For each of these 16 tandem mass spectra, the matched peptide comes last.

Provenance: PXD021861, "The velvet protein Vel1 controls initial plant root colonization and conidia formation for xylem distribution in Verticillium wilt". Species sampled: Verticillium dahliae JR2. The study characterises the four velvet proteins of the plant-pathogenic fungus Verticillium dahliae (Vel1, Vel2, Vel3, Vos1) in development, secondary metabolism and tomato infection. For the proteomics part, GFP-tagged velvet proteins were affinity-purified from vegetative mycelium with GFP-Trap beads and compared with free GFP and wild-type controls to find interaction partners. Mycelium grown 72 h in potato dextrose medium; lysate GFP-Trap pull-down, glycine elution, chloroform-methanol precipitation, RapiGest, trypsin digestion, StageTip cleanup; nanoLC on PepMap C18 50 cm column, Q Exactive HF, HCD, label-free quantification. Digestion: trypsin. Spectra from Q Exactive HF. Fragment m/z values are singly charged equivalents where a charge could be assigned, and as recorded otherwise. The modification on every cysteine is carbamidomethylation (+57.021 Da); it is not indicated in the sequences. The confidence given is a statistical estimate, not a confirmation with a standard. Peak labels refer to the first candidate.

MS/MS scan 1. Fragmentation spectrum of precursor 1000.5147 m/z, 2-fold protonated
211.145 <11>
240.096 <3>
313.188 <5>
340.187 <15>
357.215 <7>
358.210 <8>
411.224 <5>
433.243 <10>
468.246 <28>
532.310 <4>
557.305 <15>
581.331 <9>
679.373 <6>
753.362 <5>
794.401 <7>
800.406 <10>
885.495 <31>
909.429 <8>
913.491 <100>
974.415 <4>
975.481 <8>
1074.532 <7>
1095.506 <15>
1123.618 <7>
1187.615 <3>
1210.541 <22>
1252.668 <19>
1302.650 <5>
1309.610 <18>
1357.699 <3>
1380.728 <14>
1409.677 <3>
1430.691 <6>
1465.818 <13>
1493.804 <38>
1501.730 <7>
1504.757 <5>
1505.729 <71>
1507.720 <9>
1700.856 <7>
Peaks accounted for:
- 975.481: y8
- 1074.532: y9 +V
- 1187.615: y10 +L
- 1302.650: y11 +D
- 1430.691: y12 +Q
- 1501.730: y13 +A
- 313.188: b3 +LAQ
- 909.429: b8-NH3
- 1210.541: b11-NH3
ID: LAQWAQDLVSDLENLER, 0.90

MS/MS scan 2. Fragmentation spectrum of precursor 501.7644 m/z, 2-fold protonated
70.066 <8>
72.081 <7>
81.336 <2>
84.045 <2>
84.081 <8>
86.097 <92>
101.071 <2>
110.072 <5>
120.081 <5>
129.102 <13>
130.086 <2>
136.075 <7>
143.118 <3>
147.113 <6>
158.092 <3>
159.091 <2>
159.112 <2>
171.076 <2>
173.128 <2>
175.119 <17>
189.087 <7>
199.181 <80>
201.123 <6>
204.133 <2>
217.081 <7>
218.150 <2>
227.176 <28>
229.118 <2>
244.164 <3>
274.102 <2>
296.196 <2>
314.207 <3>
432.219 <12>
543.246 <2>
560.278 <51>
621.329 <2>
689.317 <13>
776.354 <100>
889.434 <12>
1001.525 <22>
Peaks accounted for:
- 175.119: y1 +R
- 432.219: y4 +GAE
- 560.278: y6 +GA
- 689.317: y7 +E
- 776.354: y8 +S
- 889.434: y9 +L
- 227.176: b2 +LL
- 314.207: b3 +S
- 158.092: y1-NH3
- 543.246: y6-NH3
- 296.196: b3-H2O
- 199.181: a2
- 173.128: int(LS-CO)
- 189.087: int(SE-CO)
- 201.123: int(LS)
- 217.081: int(SE)
- 274.102: int(SEG)
- 84.045: immonium E-H2O
- 86.097: immonium L/I
ID: LLSEGAGAER, 0.99

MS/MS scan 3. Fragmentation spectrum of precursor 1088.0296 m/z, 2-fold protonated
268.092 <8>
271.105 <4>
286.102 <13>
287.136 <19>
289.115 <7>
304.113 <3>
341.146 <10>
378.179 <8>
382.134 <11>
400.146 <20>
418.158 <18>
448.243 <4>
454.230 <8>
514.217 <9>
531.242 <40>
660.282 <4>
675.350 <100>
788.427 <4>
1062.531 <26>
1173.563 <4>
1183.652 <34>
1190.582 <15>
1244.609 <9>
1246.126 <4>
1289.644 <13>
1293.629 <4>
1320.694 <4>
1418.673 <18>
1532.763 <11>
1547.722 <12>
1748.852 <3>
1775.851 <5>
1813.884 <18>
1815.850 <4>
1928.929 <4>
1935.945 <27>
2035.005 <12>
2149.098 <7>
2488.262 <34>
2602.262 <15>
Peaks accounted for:
- 448.243: y4
- 1062.531: y10
- 1190.582: y11 +Q
- 1289.644: y12 +V
- 1418.673: y13 +E
- 1547.722: y14 +E
- 1775.851: y16 +DL
- 287.136: b3 +SQA
- 1173.563: y11-NH3
ID: SQAIDLEEVQGTVEEVTEAK, 0.90

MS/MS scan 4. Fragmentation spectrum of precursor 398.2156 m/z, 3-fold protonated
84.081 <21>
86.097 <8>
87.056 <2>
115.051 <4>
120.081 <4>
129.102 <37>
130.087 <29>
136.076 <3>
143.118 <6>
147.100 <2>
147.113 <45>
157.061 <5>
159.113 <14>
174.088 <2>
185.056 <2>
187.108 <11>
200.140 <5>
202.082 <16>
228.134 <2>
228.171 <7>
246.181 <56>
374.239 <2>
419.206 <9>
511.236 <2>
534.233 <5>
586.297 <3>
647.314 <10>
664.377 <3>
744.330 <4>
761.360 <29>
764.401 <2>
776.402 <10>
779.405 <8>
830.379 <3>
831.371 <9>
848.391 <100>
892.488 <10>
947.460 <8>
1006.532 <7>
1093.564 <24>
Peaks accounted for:
- 147.113: y1 +K
- 246.181: y2 +V
- 664.377: y5 +RFD
- 779.405: y6 +D
- 892.488: y7 +L
- 1006.532: y8 +N
- 1093.564: y9 +S
- 187.108: b2 +VS
- 947.460: b8
- 129.102: y1-H2O
- 130.087: y1-NH3
- 228.171: y2-H2O
- 159.113: a2
- 174.088: int(SN-CO)
- 200.140: int(NL-CO)
- 202.082: int(SN)
- 228.134: int(NL)
- 419.206: int(DRF)
- 534.233: int(DRFD)
- 84.081: immonium K-NH3
- 86.097: immonium L/I
- 87.056: immonium N
- 120.081: immonium F
ID: VSNLDRFDVK, 0.99

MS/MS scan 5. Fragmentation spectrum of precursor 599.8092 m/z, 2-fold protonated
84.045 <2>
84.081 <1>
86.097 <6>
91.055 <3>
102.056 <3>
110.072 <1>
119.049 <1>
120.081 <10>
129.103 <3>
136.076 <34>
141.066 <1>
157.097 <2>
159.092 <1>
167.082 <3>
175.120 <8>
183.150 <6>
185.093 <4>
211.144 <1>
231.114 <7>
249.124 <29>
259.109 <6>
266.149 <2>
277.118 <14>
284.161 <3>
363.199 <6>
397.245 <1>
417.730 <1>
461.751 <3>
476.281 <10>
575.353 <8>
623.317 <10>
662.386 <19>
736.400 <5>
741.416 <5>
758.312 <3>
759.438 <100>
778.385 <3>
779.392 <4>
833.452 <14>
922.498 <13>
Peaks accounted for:
- 175.120: y1 +R
- 363.199: y3 +ST
- 476.281: y4 +I
- 575.353: y5 +V
- 662.386: y6 +S
- 759.438: y7 +P
- 922.498: y8 +Y
- 461.751: y8++
- 277.118: b2 +EF
- 741.416: y7-H2O
- 259.109: b2-H2O
- 102.056: a1
- 249.124: a2
- 157.097: int(PS-CO)
- 167.082: int(PS-H2O)
- 185.093: int(PS)
- 266.149: int(PSV-H2O)
- 284.161: int(PSV)
- 397.245: int(PSVI)
- 84.045: immonium E-H2O
- 86.097: immonium L/I
- 120.081: immonium F
- 136.076: immonium Y
ID: EFYPSVISTR, 0.99

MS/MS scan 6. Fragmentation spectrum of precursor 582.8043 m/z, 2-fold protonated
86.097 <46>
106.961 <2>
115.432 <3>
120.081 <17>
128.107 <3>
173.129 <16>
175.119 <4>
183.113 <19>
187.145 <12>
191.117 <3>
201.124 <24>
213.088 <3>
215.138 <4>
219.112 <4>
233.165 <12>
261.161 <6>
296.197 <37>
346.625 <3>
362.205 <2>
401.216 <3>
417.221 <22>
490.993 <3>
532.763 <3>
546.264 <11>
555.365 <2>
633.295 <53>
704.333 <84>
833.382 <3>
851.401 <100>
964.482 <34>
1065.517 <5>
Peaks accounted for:
- 175.119: y1 +R
- 417.221: y4 +GNA
- 546.264: y5 +E
- 633.295: y6 +S
- 704.333: y7 +A
- 851.401: y8 +F
- 964.482: y9 +I
- 201.124: b2 +VT
- 183.113: b2-H2O
- 296.197: b3-H2O
- 173.129: a2
- 187.145: int(TI-CO)
- 191.117: int(FA-CO)
- 215.138: int(TI)
- 219.112: int(FA)
- 233.165: int(IF-CO)
- 261.161: int(IF)
- 362.205: int(TIF)
- 86.097: immonium L/I
- 120.081: immonium F
ID: VTIFASEGNAR, 0.99

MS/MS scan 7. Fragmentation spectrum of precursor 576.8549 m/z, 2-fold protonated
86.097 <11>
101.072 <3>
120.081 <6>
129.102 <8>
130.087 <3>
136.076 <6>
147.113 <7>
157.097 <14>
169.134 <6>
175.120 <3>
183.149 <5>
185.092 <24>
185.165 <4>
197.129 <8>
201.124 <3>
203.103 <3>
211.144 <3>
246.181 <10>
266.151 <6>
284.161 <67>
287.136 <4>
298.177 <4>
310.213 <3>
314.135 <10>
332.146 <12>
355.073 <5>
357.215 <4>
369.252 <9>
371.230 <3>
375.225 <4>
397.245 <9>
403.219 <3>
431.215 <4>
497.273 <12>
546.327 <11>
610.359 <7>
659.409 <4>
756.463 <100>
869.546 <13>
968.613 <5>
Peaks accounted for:
- 147.113: y1 +K
- 546.327: y5
- 659.409: y6 +I
- 756.463: y7 +P
- 869.546: y8 +I
- 968.613: y9 +V
- 185.092: b2 +SP
- 284.161: b3 +V
- 397.245: b4 +I
- 129.102: y1-H2O
- 130.087: y1-NH3
- 371.230: y3-NH3
- 266.151: b3-H2O
- 157.097: a2
- 369.252: a4
- 169.134: int(PV-CO)
- 183.149: int(IP-CO)
- 197.129: int(PV)
- 201.124: int(IS)
- 211.144: int(IP)
- 287.136: int(SAQ)
- 298.177: int(PIS)
- 310.213: int(PVI)
- 497.273: int(PISAQ)
- 610.359: int(PISAQL)
- 86.097: immonium L/I
- 101.072: immonium Q
ID: SPVIPISAQLK, 0.99

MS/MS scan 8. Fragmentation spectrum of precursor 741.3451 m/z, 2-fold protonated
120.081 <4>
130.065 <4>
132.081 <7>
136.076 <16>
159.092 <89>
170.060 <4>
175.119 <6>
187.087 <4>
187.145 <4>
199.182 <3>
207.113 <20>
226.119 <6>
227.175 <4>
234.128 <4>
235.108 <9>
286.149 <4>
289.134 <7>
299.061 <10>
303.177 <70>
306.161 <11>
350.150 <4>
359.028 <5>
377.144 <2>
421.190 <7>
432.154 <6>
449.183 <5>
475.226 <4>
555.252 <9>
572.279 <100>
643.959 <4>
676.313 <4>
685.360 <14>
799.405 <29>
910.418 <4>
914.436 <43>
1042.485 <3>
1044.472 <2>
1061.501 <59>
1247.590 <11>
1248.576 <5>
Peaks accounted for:
- 175.119: y1 +R
- 303.177: y2 +Q
- 475.226: y4 +GD
- 572.279: y5 +P
- 685.360: y6 +L
- 799.405: y7 +N
- 914.436: y8 +D
- 1061.501: y9 +F
- 1247.590: y10 +W
- 235.108: b2 +AY
- 421.190: b3 +W
- 910.418: b7
- 286.149: y2-NH3
- 555.252: y5-NH3
- 1044.472: y9-NH3
- 207.113: a2
- 350.150: int(YW)
- 377.144: int(FDN)
- 449.183: int(WFD)
- 120.081: immonium F
- 136.076: immonium Y
- 159.092: immonium W
ID: AYWFDNLPGDQR, 0.99

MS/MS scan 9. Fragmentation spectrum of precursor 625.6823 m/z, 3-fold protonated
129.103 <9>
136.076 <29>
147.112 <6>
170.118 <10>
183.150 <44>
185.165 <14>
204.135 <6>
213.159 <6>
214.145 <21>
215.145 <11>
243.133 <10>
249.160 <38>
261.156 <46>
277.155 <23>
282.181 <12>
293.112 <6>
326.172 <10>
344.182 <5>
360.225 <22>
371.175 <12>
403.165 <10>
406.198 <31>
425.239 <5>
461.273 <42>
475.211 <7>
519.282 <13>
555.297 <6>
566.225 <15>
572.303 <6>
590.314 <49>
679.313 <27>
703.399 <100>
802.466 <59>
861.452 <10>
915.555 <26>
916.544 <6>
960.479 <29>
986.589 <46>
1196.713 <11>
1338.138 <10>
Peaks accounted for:
- 147.112: y1 +K
- 204.135: y2 +G
- 261.156: y3 +G
- 360.225: y4 +V
- 461.273: y5 +T
- 590.314: y6 +E
- 703.399: y7 +L
- 802.466: y8 +V
- 915.555: y9 +L
- 986.589: y10 +A
- 277.155: b2 +LY
- 406.198: b3 +E
- 519.282: b4 +L
- 679.313: b5 +C
- 960.479: b8 +PIA
- 129.103: y1-H2O
- 572.303: y6-H2O
- 249.160: a2
- 185.165: int(LV-CO)
- 213.159: int(LV)
- 243.133: int(EL)
- 282.181: int(PIA)
- 293.112: int(YE)
- 326.172: int(LET-H2O)
- 344.182: int(LET)
- 371.175: int(LCP)
- 403.165: int(ELC)
- 566.225: int(YELC)
- 136.076: immonium Y
ID: LYELCPIALVLETVGGK, 0.99

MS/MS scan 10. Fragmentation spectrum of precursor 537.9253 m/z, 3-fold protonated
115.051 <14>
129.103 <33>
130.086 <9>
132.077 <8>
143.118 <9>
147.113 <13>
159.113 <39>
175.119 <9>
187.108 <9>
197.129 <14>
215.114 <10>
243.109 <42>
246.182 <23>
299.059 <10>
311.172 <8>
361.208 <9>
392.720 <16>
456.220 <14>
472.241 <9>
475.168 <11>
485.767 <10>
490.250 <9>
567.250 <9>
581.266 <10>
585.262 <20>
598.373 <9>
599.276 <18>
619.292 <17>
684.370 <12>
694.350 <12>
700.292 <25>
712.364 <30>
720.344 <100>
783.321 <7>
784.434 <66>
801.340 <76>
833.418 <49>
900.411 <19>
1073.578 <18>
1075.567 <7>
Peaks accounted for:
- 147.113: y1 +K
- 456.220: y4 +GHD
- 585.262: y5 +E
- 700.292: y6 +D
- 801.340: y7 +T
- 900.411: y8 +V
- 599.276: b7
- 712.364: b8 +L
- 129.103: y1-H2O
- 130.086: y1-NH3
- 567.250: y5-H2O
- 783.321: y7-H2O
- 619.292: y12-NH3++
- 581.266: b7-H2O
- 694.350: b8-H2O
- 684.370: a8
ID: GDKGPGSLVTDEGHDK, 0.90

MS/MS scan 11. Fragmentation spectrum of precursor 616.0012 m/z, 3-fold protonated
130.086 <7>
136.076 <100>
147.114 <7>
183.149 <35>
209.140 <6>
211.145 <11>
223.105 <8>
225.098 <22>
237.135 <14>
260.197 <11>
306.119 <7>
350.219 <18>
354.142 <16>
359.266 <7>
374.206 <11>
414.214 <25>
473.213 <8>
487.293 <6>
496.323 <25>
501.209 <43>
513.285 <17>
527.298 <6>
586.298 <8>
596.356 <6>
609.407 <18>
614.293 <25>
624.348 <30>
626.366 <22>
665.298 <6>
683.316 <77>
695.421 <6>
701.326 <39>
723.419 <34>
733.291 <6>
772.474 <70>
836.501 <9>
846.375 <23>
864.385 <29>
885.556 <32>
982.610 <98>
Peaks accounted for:
- 147.114: y1 +K
- 260.197: y2 +L
- 359.266: y3 +V
- 496.323: y4 +H
- 609.407: y5 +L
- 772.474: y6 +Y
- 885.556: y7 +I
- 982.610: y8 +P
- 225.098: b2 +HS
- 354.142: b3 +E
- 501.209: b4 +F
- 614.293: b5 +I
- 701.326: b6 +S
- 864.385: b7 +Y
- 130.086: y1-NH3
- 683.316: b6-H2O
- 846.375: b7-H2O
- 473.213: a4
- 586.298: a5
- 183.149: int(PI-CO)
- 209.140: int(HV-CO)
- 211.145: int(PI)
- 237.135: int(HV)
- 350.219: int(LHV)
- 374.206: int(YPI)
- 414.214: int(YLH)
- 487.293: int(PIYL)
- 513.285: int(YLHV)
- 527.298: int(IYLH)
- 624.348: int(PIYLH)
- 723.419: int(PIYLHV)
- 136.076: immonium Y
ID: HSEFISYPIYLHVLK, 0.99

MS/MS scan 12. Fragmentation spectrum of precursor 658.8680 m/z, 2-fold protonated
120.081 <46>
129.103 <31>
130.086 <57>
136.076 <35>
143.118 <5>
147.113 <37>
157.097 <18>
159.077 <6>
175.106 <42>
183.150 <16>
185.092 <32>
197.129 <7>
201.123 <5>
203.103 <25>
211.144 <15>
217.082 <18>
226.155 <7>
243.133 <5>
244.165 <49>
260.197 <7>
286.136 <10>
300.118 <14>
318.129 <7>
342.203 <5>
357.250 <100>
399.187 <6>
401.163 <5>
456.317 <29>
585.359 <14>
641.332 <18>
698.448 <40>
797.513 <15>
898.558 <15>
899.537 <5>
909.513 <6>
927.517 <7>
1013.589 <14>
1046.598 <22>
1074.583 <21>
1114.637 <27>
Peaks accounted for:
- 147.113: y1 +K
- 260.197: y2 +I
- 357.250: y3 +P
- 456.317: y4 +V
- 585.359: y5 +E
- 698.448: y6 +L
- 797.513: y7 +V
- 898.558: y8 +T
- 1013.589: y9 +D
- 1114.637: y10 +T
- 203.103: b2 +TT
- 129.103: y1-H2O
- 130.086: y1-NH3
- 185.092: b2-H2O
- 286.136: b3-H2O
- 401.163: b4-H2O
- 175.106: a2
- 183.150: int(PI-CO)
- 197.129: int(VP)
- 201.123: int(TV)
- 211.144: int(PI)
- 217.082: int(TD)
- 243.133: int(LE)
- 300.118: int(TTD-H2O)
- 318.129: int(TTD)
- 342.203: int(VLE)
ID: TTTDTVLEVPIK, 0.99

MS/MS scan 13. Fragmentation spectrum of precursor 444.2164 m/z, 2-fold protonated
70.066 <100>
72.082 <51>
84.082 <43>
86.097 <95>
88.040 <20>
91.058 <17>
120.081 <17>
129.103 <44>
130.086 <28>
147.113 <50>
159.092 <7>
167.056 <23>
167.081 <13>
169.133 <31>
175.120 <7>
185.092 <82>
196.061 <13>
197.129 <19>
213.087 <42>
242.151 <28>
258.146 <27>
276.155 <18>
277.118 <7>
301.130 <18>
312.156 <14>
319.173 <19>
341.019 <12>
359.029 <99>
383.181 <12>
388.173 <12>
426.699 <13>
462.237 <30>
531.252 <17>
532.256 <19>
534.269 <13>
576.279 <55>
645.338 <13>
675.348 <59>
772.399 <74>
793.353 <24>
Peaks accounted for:
- 147.113: y1 +K
- 276.155: y2 +E
- 462.237: y3 +W
- 576.279: y4 +N
- 675.348: y5 +V
- 772.399: y6 +P
- 213.087: b2 +DP
- 312.156: b3 +V
- 129.103: y1-H2O
- 130.086: y1-NH3
- 258.146: y2-H2O
- 88.040: a1
- 185.092: a2
- 169.133: int(PV-CO)
- 197.129: int(PV)
- 301.130: int(NW)
- 70.066: immonium P
- 72.082: immonium V
- 84.082: immonium K-NH3
- 159.092: immonium W
ID: DPVNWEK, 0.99

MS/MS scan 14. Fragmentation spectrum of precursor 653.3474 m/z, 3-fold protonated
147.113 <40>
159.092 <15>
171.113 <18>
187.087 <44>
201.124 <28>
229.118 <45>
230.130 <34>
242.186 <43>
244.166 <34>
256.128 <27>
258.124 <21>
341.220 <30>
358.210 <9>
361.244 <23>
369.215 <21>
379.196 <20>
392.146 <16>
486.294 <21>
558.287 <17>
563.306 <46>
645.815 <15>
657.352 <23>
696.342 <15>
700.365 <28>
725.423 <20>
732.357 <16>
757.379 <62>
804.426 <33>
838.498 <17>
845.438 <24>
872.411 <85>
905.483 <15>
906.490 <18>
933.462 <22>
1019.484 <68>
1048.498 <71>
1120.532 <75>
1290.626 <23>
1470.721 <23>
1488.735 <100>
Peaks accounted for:
- 147.113: y1 +K
- 361.244: y3 +TL
- 563.306: y5 +SD
- 700.365: y6 +H
- 757.379: y7 +G
- 379.196: y7++
- 872.411: y8 +D
- 1019.484: y9 +F
- 1120.532: y10 +T
- 1290.626: y12 +GL
- 645.815: y12++
- 696.342: y13++ +T
- 1488.735: y14 +P
- 229.118: b2 +LD
- 725.423: b7
- 838.498: b8 +L
- 242.186: y2-H2O
- 230.130: y4-NH3++
- 1470.721: y14-H2O
- 201.124: a2
- 171.113: int(GL)
- 256.128: int(PTG)
- 369.215: int(PTGL)
ID: LDLKPTGLTFDGHSDTLK, 0.99

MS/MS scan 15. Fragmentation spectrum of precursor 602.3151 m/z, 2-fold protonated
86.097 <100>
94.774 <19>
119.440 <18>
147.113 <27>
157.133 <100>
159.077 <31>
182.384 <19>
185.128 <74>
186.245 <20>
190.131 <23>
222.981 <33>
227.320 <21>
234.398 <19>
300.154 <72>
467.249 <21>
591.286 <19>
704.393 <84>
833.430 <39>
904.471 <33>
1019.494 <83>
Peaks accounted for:
- 147.113: y1 +K
- 704.393: y7
- 833.430: y8 +E
- 904.471: y9 +A
- 1019.494: y10 +D
- 185.128: b2 +LA
- 300.154: b3 +D
- 157.133: a2
- 86.097: immonium L/I
ID: LADAETSQGALK, 0.90

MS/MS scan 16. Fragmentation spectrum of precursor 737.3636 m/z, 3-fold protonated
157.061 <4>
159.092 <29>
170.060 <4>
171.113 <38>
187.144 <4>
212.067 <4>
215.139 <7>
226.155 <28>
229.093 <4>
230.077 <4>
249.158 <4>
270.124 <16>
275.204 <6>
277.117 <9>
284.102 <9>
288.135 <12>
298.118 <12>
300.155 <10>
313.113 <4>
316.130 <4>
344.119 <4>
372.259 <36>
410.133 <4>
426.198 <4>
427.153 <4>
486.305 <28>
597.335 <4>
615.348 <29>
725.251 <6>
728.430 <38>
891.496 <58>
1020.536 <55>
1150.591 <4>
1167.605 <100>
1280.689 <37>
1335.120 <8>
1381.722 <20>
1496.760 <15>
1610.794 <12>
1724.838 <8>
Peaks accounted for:
- 275.204: y2 +KK
- 372.259: y3 +P
- 486.305: y4 +N
- 615.348: y5 +E
- 728.430: y6 +L
- 891.496: y7 +Y
- 1020.536: y8 +E
- 1167.605: y9 +F
- 1280.689: y10 +L
- 1381.722: y11 +T
- 1496.760: y12 +D
- 1610.794: y13 +N
- 1724.838: y14 +N
- 171.113: b2 +GI
- 300.155: b3 +E
- 597.335: y5-H2O
- 1150.591: y9-NH3
- 187.144: int(TL-CO)
- 215.139: int(TL)
- 226.155: int(PK)
- 229.093: int(NN)
- 230.077: int(ND)
- 277.117: int(FE)
- 288.135: int(EW-CO)
- 298.118: int(EW-H2O)
- 316.130: int(EW)
- 344.119: int(NND)
- 159.092: immonium W
ID: GIEWNNDTLFEYLENPKK, 0.99